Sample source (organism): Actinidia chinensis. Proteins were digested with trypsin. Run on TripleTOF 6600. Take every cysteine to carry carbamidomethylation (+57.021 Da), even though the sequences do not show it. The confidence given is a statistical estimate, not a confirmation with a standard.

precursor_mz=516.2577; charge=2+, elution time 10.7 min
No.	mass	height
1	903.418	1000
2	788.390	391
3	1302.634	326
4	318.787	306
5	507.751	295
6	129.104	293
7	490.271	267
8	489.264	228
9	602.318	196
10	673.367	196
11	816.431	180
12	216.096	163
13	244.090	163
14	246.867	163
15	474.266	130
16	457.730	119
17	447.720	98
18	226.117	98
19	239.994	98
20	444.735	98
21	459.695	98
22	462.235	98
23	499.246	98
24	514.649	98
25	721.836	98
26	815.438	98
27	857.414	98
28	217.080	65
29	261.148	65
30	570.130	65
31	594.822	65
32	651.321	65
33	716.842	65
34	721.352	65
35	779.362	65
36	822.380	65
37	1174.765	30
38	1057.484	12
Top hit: KDDAQEAVR
Chance of being right: 99%
PTMs: none; Elemental formula: C41H70N14O17; Monoisotopic mass: 1030.5043 Da; Precursor mass error: -3.4 ppm; Matched intensity: 39%; Cleavages seen: 6 of 8; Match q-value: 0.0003; Source protein: 60S ribosomal protein (CEY00_Acc24929, A0A2R6PX49); Residues: 59-67
Identified fragments: 474.266 (y4+), 602.318 (y5+), 673.367 (y6+), 788.390 (y7+), 903.418 (y8+), 857.414 (b8+), 226.117 (b2-H2O+), 507.751 (precursor-NH3++)